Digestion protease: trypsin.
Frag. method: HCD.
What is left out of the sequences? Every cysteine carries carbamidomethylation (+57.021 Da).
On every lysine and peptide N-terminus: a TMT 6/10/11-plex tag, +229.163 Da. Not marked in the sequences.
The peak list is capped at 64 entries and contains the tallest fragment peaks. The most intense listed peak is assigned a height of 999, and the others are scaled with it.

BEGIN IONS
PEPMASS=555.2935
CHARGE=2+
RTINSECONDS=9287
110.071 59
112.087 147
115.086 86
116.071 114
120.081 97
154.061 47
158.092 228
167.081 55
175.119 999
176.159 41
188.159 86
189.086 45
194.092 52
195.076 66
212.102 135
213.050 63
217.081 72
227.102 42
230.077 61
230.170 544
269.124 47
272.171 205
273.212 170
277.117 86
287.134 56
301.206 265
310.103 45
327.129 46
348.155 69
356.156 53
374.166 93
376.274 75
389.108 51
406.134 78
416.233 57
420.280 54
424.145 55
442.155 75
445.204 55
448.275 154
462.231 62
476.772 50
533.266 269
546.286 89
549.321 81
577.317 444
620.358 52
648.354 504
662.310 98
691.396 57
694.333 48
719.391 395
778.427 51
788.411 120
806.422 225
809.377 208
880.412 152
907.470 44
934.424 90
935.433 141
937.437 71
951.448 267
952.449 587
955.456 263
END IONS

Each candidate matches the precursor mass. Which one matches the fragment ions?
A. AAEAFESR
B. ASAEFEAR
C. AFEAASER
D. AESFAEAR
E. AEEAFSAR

Answer: C
Matching the b and y ions to the spectrum gives 4 for A, 3 for B, 11 for C, 3 for D and 3 for E.

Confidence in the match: confident
Marked peaks: {"y1 +R": 175.119, "y4 +ASE": 462.231, "y5 +A": 533.266, "y6 +E": 662.310, "y7 +F": 809.377, "b1 +A": 301.206, "b2 +F": 448.275, "b3 +E": 577.317, "b4 +A": 648.354, "b5 +A": 719.391, "b6 +S": 806.422, "y1-17": 158.092, "y2-17": 287.134, "y3-17": 374.166, "y4-17": 445.204, "b6-18": 788.411, "a1": 273.212, "a2": 420.280, "a3": 549.321, "a4": 620.358, "a5": 691.396, "a6": 778.427, "precursor-18^2": 546.286, "SE-28 internal": 189.086, "SE internal": 217.081, "FE internal": 277.117, "FEA internal": 348.155, "imm. R-17": 112.087, "imm. F": 120.081, "whole tag": 230.170}